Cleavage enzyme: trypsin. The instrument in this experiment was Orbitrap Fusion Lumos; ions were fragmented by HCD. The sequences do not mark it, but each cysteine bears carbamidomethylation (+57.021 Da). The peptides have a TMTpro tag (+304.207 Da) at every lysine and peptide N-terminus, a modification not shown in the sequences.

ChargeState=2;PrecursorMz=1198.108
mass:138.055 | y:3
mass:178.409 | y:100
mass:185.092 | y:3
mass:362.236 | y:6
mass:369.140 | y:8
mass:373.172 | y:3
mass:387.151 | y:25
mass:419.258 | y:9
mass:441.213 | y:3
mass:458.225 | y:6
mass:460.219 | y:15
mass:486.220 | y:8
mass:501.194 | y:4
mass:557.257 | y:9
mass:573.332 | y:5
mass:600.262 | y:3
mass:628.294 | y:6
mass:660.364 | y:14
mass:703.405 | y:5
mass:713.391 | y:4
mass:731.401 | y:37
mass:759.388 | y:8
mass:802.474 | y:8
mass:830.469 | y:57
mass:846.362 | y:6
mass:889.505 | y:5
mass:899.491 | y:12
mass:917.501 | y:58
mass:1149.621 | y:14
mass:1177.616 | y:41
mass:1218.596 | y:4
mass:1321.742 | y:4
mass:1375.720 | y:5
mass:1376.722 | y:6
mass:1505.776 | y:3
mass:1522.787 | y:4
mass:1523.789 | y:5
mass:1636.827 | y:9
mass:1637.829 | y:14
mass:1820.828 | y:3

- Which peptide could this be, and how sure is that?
  1. GGPGSAVSPYPTFNPSSDVAAL (99%)

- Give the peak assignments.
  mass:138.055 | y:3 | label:?
mass:178.409 | y:100 | label:?
mass:185.092 | y:3 | label:int. SP
mass:362.236 | y:6 | label:b1
mass:369.140 | y:8 | label:?
mass:373.172 | y:3 | label:int. SDVA
mass:387.151 | y:25 | label:int. PSSD
mass:419.258 | y:9 | label:b2
mass:441.213 | y:3 | label:?
mass:458.225 | y:6 | label:?
mass:460.219 | y:15 | label:int. PTFN
mass:486.220 | y:8 | label:int. PSSDV
mass:501.194 | y:4 | label:?
mass:557.257 | y:9 | label:int. PSSDVA
mass:573.332 | y:5 | label:b4
mass:600.262 | y:3 | label:?
mass:628.294 | y:6 | label:?
mass:660.364 | y:14 | label:b5
mass:703.405 | y:5 | label:a6
mass:713.391 | y:4 | label:b6-H2O
mass:731.401 | y:37 | label:b6
mass:759.388 | y:8 | label:y8
mass:802.474 | y:8 | label:a7
mass:830.469 | y:57 | label:b7
mass:846.362 | y:6 | label:?
mass:889.505 | y:5 | label:a8
mass:899.491 | y:12 | label:b8-H2O
mass:917.501 | y:58 | label:b8
mass:1149.621 | y:14 | label:a10
mass:1177.616 | y:41 | label:b10
mass:1218.596 | y:4 | label:y12
mass:1321.742 | y:4 | label:?
mass:1375.720 | y:5 | label:b12
mass:1376.722 | y:6 | label:b12+i
mass:1505.776 | y:3 | label:?
mass:1522.787 | y:4 | label:b13
mass:1523.789 | y:5 | label:b13+i
mass:1636.827 | y:9 | label:b14
mass:1637.829 | y:14 | label:b14+i
mass:1820.828 | y:3 | label:?

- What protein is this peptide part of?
  Annexin A1 (ANXA1, P04083), residues 30 to 51.

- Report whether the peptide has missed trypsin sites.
  None present.

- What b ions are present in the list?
  b1, b2, b4, b5, b6, b7, b8, b10, b12, b13 and b14.